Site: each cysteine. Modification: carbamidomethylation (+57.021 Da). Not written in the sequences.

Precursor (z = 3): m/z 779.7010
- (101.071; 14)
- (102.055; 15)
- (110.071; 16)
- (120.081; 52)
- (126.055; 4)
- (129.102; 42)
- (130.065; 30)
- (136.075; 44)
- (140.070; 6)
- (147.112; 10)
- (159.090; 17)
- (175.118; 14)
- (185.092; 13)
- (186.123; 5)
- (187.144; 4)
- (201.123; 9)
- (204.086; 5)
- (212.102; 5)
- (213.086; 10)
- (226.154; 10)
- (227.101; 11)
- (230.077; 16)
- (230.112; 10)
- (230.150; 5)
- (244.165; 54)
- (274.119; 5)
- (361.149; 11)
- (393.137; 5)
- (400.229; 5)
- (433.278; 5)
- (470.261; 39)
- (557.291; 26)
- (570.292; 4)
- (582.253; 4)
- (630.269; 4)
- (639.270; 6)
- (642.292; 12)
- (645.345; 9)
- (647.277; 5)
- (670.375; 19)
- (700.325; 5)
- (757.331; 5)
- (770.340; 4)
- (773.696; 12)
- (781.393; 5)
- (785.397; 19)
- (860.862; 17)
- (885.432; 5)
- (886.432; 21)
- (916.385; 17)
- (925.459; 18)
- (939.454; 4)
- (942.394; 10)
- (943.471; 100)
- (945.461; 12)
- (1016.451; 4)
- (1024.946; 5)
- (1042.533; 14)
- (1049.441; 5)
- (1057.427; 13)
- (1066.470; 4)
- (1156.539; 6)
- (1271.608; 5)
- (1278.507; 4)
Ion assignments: a1 101.071, imm E 102.055, y1-H2O 129.102, imm Y 136.075, y1 147.112, imm W 159.090, internal-SP 185.092, internal-LS 201.123, b2-H2O 212.102, b2-NH3 213.086, y2-H2O 226.154, internal-PE 227.101, internal-NN(deam) 230.077, b2 230.112, internal-TK 230.150, y2 244.165, internal-YNN(deam) 393.137, y4 470.261, y5 557.291, b5-H2O 570.292, b9-NH3++ 582.253, b10-H2O++ 639.270, y6 670.375, p-H2O+++ 773.696, y7 785.397, y9-H2O 925.459, y16++ 939.454, y9 943.471, y10 1042.533, b8-NH3 1049.441, b8 1066.470, y12 1271.608
Proposed peptide: QTETKWEYNN(deam)VGTDLSPEPK, 0.60; QTETKWEYN(deam)NVGTDLSPEPK, 0.40
Observed mass: 2336.081 Da

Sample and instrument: Organism(s): Homo sapiens. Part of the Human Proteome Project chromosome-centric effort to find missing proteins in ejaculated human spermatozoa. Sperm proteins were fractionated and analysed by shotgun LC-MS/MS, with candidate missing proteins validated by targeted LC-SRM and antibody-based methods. Conditions of this sample: material: ejaculated spermatozoa. Digested with trypsin. Frag. method: HCD.